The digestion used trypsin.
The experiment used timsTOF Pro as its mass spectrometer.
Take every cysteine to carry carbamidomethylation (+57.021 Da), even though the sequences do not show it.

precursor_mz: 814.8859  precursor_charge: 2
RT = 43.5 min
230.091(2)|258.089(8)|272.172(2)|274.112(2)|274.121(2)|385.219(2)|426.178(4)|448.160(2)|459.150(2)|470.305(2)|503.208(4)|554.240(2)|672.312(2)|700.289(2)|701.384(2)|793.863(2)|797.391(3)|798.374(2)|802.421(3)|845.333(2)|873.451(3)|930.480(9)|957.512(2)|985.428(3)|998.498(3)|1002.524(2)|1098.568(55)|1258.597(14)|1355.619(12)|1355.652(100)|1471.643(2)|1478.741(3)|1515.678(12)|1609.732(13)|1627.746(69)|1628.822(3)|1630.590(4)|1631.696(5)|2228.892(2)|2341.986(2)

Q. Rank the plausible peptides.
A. LCPCPAGATCAVVPR
ID confidence: 99%

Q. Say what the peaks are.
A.
ion	m/z
CP internal	258.089
y2	272.172
b2	274.121
PCPA internal	426.178
y4	470.305
PCPAGA internal	554.240
y7	802.421
y8	873.451
y9	930.480
y11	1098.568
y12	1258.597
y13	1355.652
y14	1515.678

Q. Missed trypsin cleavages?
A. None were missed.